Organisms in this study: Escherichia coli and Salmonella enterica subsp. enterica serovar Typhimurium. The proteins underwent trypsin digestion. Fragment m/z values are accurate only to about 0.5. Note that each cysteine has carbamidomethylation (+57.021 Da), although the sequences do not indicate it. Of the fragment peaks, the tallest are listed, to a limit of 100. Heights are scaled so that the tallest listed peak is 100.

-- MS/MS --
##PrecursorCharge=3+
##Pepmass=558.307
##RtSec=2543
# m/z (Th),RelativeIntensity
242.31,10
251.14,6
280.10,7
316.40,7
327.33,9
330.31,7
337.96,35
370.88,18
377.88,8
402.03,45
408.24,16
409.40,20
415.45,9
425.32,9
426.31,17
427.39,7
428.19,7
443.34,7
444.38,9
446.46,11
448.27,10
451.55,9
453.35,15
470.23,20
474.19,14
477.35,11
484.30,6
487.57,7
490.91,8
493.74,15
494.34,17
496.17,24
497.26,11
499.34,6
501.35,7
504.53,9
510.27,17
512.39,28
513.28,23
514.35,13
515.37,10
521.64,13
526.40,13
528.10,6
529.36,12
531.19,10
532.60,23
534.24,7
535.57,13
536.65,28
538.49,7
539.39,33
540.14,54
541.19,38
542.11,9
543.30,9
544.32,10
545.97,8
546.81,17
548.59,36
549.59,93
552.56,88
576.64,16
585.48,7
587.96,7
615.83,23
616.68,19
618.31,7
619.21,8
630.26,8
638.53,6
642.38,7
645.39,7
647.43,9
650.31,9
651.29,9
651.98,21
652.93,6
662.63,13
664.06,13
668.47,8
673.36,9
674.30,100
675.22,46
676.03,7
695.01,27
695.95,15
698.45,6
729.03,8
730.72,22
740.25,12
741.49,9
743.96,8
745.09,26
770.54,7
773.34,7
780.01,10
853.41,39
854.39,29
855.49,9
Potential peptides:
#1 QGVSALMALKPETATR - 0.99
Modifications: none
Calculated monoisotopic mass: 1671.8978 Da
Share of listed intensity explained: 27%
From protein: Zinc/cadmium/lead-transporting P-type ATPase (zntA, P37617)
Location: 226-241
Species: Escherichia coli
Observed mass: 1671.899 Da
Order not shown by the fragments: Q1-V3, L6-M7, A8-L9, A14-R16
Ions assigned: 448.27 -> y4 | 674.30 -> y6 | 337.96 -> y6(2+) | 402.03 -> y7(2+) | 493.74 -> y9(2+) | 615.83 -> y11(2+) | 651.29 -> y12(2+) | 695.01 -> y13(2+) | 443.34 -> b5 | 548.59 -> b11(2+) | 664.06 -> b13(2+) | 552.56 -> precursor-H2O(3+) | 675.22 -> y6 isotope